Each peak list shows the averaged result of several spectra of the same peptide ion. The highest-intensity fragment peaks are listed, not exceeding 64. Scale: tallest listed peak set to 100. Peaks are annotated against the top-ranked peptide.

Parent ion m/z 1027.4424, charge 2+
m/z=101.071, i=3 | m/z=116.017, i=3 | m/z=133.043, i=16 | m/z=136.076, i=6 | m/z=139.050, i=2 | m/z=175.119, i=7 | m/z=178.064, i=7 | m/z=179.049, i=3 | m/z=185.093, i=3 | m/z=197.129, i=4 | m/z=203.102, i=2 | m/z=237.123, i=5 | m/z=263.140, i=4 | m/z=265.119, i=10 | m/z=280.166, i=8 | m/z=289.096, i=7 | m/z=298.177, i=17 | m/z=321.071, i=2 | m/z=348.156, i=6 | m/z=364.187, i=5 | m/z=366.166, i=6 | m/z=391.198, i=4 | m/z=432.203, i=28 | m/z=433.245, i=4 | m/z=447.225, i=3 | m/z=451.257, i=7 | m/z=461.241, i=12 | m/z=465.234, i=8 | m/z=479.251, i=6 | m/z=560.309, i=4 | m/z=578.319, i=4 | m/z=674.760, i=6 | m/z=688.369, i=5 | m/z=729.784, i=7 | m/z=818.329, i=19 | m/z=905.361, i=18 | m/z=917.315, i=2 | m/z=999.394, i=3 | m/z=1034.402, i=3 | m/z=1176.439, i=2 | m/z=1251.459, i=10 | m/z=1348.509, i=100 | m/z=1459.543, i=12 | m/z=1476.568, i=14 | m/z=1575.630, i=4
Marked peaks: 179.049 y1 +C(cam) | 432.203 y3 +PR | 818.329 y6 +PC(cam)E | 905.361 y7 +S | 1034.402 y8 +E | 1251.459 y10 +GC(cam) | 1348.509 y11 +P | 674.760 y11++ | 1476.568 y12 +Q | 1575.630 y13 +V | 479.251 b4 | 578.319 b5 +V | 1459.543 y12-NH3 | 729.784 y12-H2O++ | 197.129 b2-H2O | 298.177 b3-H2O | 461.241 b4-H2O | 560.309 b5-H2O | 688.369 b6-H2O | 451.257 a4 | 185.093 internal-SP | 203.102 internal-TT | 237.123 internal-TY-CO | 263.140 internal-YV | 265.119 internal-TY | 348.156 internal-TTY-H2O | 364.187 internal-TYV | 366.166 internal-TTY | 391.198 internal-YVQ | 465.234 internal-TTYV | 101.071 imm(Q) | 133.043 imm(C(cam)) | 136.076 imm(Y)
Possible peptides:
1. LTTYVQPGC(cam)ESPC(cam)EPRC(cam) (confidence 0.99)
PTMs: carbamidomethylation on C9, carbamidomethylation on C13 and carbamidomethylation on C17; Chemical formula: C84H132N24O30S3; Monoisotopic mass: 2052.8703 Da; Intensity explained: 88%; Protein's organism: Homo sapiens; Order not fixed by the main ion series: L1-Y4, G8-C9, P12-E14, P15-R16

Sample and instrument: Species: Homo sapiens. The technique used to fragment the peptides was HCD.